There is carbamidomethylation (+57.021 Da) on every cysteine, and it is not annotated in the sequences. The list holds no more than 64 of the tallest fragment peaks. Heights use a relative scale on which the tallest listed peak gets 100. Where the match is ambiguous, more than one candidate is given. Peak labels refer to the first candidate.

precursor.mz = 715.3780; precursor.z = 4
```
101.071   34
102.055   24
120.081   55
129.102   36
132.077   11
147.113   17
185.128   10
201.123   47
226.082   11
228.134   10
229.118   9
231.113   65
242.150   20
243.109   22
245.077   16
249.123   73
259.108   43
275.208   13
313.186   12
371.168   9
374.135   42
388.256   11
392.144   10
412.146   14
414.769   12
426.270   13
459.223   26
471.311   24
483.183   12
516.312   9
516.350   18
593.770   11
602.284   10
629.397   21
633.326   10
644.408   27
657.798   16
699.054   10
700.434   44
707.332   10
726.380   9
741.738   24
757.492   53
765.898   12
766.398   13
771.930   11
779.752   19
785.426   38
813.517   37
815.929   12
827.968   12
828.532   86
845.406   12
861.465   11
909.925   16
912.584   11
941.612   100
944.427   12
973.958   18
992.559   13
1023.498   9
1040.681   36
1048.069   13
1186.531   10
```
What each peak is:
mz,ion
101.071,imm. Q
102.055,a1+
120.081,imm. F
129.102,y1-H2O+
147.113,y1+
185.128,int(LA)
201.123,int(DI-CO)
228.134,int(IN)
229.118,int(DI)
242.150,int(LQ)
243.109,int(NQ)
245.077,int(ED)
249.123,a2+
259.108,b2-H2O+
275.208,y2+
313.186,int(ALQ)
371.168,int(NQQ)
374.135,b3-H2O+
392.144,b3+
414.769,y7++
426.270,int(LALQ)
471.311,y8++
516.350,y4+
644.408,y5+
757.492,y6+
785.426,y20+++
827.968,y14++
828.532,y7+
861.465,y22+++
941.612,y8+
992.559,y17++
1040.681,y9+
1048.069,y18-NH3++
Candidates, best first: {"EFDINQQNSKIEDEQVLALQLQKK": "confident"}
Modifications: none
Calculated monoisotopic mass: 2857.4822 Da
Error: +0.3 ppm
Intensity explained: 65%
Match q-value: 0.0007
Neutral mass: 2857.483 Da
Stretches of unproven order: E1-F2, N5-Q7, N8-K10, I11-Q15, L21-Q22

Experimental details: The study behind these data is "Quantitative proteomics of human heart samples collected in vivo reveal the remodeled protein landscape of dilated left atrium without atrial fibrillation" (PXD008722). The biological material was derived from Homo sapiens. Sample details: material: right atrium biopsy; clinical group: mitral valve regurgitation; fraction: 10. Peptides were generated by digestion with trypsin. Fragmentation was carried out by HCD, with Q Exactive as the instrument.